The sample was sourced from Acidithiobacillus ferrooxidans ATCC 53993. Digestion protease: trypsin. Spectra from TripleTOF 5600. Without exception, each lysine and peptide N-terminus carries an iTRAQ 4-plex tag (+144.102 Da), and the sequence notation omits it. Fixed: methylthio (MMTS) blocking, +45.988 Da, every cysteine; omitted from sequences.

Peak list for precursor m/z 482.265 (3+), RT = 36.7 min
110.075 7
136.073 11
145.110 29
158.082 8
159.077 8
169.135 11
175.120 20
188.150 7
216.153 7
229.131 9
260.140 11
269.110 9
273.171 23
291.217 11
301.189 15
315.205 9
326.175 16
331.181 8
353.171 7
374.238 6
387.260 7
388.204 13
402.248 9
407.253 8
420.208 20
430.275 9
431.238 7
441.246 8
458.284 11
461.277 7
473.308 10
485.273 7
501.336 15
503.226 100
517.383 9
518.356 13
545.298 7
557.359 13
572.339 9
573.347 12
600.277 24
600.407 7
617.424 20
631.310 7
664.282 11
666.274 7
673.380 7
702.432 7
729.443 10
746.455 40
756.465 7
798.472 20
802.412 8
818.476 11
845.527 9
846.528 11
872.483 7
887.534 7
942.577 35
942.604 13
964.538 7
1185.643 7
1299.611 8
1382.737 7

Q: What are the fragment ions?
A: tag ion = 145.110, y_1+ = 175.120, b_1+ = 260.140, int PVE = 326.175, y_3-NH3+ = 501.336, b_4+ = 503.226, y_3+ = 518.356, b_5+ = 600.277, y_4+ = 617.424, y_5-NH3+ = 729.443, y_5+ = 746.455, y_6+ = 845.527, y_7+ = 942.577

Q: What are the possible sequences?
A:
1) DAGDPVEVAKR (confidence 0.99)

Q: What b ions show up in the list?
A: b1, b4 and b5.

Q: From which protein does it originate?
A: Imidazole glycerol phosphate synthase subunit HisF (hisF, B5EQF2), residues 28 to 38.

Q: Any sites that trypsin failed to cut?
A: 1 (after K10).